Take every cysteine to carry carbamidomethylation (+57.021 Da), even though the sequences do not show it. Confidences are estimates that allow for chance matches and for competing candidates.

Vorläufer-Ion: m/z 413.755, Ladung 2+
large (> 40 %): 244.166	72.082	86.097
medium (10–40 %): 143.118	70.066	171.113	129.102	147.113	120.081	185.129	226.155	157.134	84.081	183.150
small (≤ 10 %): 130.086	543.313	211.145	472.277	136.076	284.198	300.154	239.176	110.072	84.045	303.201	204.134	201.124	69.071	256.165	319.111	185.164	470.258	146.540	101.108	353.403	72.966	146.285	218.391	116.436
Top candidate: VAIALDPK
Probability correct: 0.98
Chemical formula: C38H67N9O11
Matched intensity: 87%
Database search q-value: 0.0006
Taxon: Helicobacter pylori
Order not shown by the fragments: V1-A2, L5-D6
Marked peaks: 244.166 y2+ | 72.082 Imm-V | 86.097 Imm-L/I | 143.118 a2+ | 70.066 Imm-P | 171.113 b2+ | 129.102 y1-H2O+ | 147.113 y1+ | 185.129 int AI | 226.155 y2-H2O+ | 157.134 int AI-CO | 84.081 Imm-K-NH3 | 130.086 y1-NH3+ | 543.313 y5+ | 472.277 y4+ | 284.198 b3+ | 300.154 int ALD | 256.165 int AIA | 101.108 Imm-K

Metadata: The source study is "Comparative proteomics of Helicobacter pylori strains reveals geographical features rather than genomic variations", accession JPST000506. Conditions of this sample: organism: Helicobacter pylori. The peptides come from proteins digested with trypsin.